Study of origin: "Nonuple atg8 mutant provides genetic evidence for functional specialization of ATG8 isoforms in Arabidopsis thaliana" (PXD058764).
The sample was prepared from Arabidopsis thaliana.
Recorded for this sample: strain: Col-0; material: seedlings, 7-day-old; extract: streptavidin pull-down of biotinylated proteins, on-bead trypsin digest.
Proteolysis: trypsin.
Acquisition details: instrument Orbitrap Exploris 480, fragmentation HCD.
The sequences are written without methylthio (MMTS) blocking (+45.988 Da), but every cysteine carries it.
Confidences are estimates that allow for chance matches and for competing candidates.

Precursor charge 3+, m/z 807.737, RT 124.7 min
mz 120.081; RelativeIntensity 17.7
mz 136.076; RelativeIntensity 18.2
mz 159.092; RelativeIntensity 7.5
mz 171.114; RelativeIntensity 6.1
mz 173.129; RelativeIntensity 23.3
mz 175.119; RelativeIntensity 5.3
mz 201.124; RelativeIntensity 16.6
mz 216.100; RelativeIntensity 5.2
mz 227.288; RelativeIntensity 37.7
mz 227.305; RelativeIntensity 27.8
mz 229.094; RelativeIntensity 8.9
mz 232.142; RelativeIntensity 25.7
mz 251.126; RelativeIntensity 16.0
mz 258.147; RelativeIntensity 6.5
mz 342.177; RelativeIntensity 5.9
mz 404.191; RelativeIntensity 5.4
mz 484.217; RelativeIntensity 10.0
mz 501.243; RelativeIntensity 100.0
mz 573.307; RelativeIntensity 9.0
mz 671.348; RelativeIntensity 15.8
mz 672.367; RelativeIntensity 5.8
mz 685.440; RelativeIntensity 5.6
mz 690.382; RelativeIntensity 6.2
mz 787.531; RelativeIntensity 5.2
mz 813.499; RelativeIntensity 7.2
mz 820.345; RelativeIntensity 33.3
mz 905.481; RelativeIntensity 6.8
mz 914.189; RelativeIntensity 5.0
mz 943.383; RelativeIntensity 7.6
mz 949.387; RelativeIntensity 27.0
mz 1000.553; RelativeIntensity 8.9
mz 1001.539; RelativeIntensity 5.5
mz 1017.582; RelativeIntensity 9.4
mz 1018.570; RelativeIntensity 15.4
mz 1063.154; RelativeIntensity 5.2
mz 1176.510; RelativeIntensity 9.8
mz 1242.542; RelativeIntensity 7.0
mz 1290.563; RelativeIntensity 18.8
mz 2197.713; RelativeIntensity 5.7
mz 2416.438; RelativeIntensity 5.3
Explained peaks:
y1 +R: 175.119
y2 +G: 232.142
y4 +GD: 404.191
y5 +P: 501.243
y5^2: 251.126
y7 +GI: 671.348
y8 +C: 820.345
y9 +E: 949.387
y12 +GGL: 1176.510
y13 +N: 1290.563
b2 +TV: 201.124
b3 +G: 258.147
b7: 690.382
b9 +TN: 905.481
b10 +I: 1018.570
y5-NH3: 484.217
b6-H2O: 573.307
b7-H2O: 672.367
b10-H2O: 1000.553
b10-NH3: 1001.539
a2: 173.129
int GL: 171.114
int TN: 216.100
int NGG: 229.094
int INGG: 342.177
imm Y: 136.076
Sequence: TVGYGLVTNIINGGLECGIPGDGR, firm
Modified residues: only the fixed ones; Elemental formula: C103H169N29O34S2; Calculated monoisotopic mass: 2420.1828 Da; Matched intensity: 73%; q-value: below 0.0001; Neutral mass: 2420.189 Da; Residues the ladder does not order: T1-V2, Y4-V7, T8-N9, G13-L15, G18-I19, G21-D22